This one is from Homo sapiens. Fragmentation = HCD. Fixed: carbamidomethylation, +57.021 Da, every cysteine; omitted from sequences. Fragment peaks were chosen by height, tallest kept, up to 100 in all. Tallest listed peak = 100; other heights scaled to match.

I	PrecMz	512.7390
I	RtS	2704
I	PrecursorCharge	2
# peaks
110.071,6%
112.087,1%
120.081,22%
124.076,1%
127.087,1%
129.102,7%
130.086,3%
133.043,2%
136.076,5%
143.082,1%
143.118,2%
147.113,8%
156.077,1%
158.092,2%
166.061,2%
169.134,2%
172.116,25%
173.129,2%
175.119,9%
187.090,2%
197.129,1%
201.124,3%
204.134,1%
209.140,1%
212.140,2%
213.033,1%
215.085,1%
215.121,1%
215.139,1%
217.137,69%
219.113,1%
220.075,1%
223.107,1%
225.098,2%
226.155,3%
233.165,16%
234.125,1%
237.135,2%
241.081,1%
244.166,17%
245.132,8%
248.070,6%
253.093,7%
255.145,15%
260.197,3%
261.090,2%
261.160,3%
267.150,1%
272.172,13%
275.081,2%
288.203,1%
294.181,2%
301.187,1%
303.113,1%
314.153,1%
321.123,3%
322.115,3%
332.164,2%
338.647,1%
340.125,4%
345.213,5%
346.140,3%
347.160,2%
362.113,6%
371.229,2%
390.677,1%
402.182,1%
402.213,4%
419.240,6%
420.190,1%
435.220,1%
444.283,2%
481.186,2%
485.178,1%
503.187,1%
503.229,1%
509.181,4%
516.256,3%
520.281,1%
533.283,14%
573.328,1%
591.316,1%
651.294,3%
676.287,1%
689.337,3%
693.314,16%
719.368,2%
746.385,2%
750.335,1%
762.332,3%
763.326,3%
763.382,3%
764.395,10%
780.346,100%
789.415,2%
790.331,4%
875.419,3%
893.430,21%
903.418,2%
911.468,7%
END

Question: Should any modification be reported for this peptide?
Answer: No.

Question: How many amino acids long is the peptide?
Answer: Residue count: 8.

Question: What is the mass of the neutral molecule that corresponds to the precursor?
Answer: 1023.463 Da, i.e. (m/z − 1.00728) × 2.

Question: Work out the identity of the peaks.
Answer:
mz,ion
175.119,y1
272.172,y2
419.240,y3
533.283,y4
693.314,y5
347.160,y5++
780.346,y6
390.677,y6++
893.430,y7
245.132,b2
332.164,b3
158.092,y1-NH3
255.145,y2-NH3
402.213,y3-NH3
516.256,y4-NH3
676.287,y5-NH3
338.647,y5-NH3++
762.332,y6-H2O
763.326,y6-NH3
875.419,y7-H2O
314.153,b3-H2O
217.137,a2
173.129,internal LS-CO
201.124,internal LS
220.075,internal SC-CO
248.070,internal SC
275.081,internal CN
362.113,internal SCN
509.181,internal SCNF
112.087,R-NH3 immonium
120.081,F immonium
133.043,C(cam) immonium

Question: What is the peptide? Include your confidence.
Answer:
  MLSCNFPR [very high]